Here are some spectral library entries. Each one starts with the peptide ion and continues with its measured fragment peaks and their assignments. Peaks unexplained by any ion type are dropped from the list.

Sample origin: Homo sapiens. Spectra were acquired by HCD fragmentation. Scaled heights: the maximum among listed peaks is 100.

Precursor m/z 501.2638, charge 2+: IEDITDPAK
129.1030 2 y1-H2O
130.0868 1 y1-NH3
147.1136 4 y1
201.1247 3 y2-NH3
215.1400 52 a2
218.1503 2 y2
229.1185 1 int. DI
243.1349 48 b2
245.0773 1 int. ED
297.1932 1 y3-H2O
315.2040 35 y3
358.1623 18 b3
430.2314 5 y4
443.2541 4 a4
471.2474 2 b4
492.2563 2 precursor-H2O²⁺
531.2799 20 y5
644.3644 13 y6
669.3116 1 b6-H2O
687.3188 2 b6
741.3799 1 y7-H2O
759.3915 100 y7
870.4273 5 y8-H2O
888.4347 37 y8
Reliability: 99%

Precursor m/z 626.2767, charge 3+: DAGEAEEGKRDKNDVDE
148.0610 6 y1
159.0768 100 a2
187.0717 52 b2
244.0932 16 b3
245.0774 4 y2-H2O
258.1088 10 int. AGE
263.0878 12 y2
329.1463 4 int. NDV
588.2873 6 y10²⁺
643.7991 4 b12²⁺
652.8083 7 y11²⁺
717.3292 7 y12²⁺
719.3217 11 y6
743.8418 6 y13-H2O²⁺
752.8481 24 y13²⁺
808.8590 4 y14-NH3²⁺
817.3717 7 y14²⁺
836.8755 4 y15-H2O²⁺
837.3726 9 y15-NH3²⁺
845.8806 34 y15²⁺
972.4373 7 y8-H2O
Reliability: 99%

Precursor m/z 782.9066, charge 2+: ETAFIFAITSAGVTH
110.0713 10 Imm-H
120.0810 81 Imm-F
156.0764 35 y1
213.0867 28 b2-H2O
219.1125 17 int. AF
228.1341 19 int. AGV
231.0974 9 b2
239.1159 7 y2-H2O
257.1248 52 y2
284.1242 42 b3-H2O
302.1334 44 b3
320.1595 10 int. TAF
332.1984 7 int. AFI
413.2123 26 y4
421.2081 21 a4
431.1935 37 b4-H2O
449.2050 35 b4
484.2511 16 y5
544.2755 24 b5-H2O
562.2913 9 b5
571.2817 39 y6
672.3331 60 y7
691.3477 10 b6-H2O
774.3889 9 precursor-NH3²⁺
785.4064 36 y8
856.4530 44 y9
1003.5204 100 y10
1116.6013 23 y11
Reliability: 99%

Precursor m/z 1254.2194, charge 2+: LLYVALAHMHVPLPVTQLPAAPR
110.0715 7 Imm-H
136.0757 12 Imm-Y
175.1187 3 y1
199.1803 5 a2
227.1750 6 b2
235.1436 5 int. YV-CO
255.1447 5 y2-NH3
263.1381 4 int. YV
269.1062 7 int. HM
272.1713 8 y2
277.1541 3 int. LY
334.1758 4 int. YVA
340.1434 3 int. AHM
343.2076 3 y3
376.2233 3 int. LYV
390.2387 6 b3
447.2603 7 int. LYVA
505.2344 6 int. HMHV
511.2983 23 y5
560.3441 11 b5
624.3845 5 y6
673.4281 6 b6
744.4651 10 b7
881.5236 21 b8
984.5704 3 a9
1012.5635 20 b9
1049.6091 15 y10
1121.6284 7 a10
1149.6229 22 b10
1220.6967 7 a11
1248.6918 23 b11
1259.7469 100 y12
1358.8151 17 y13
1495.8735 22 y14
1626.9176 9 y15
1763.9745 6 y16
Reliability: 99%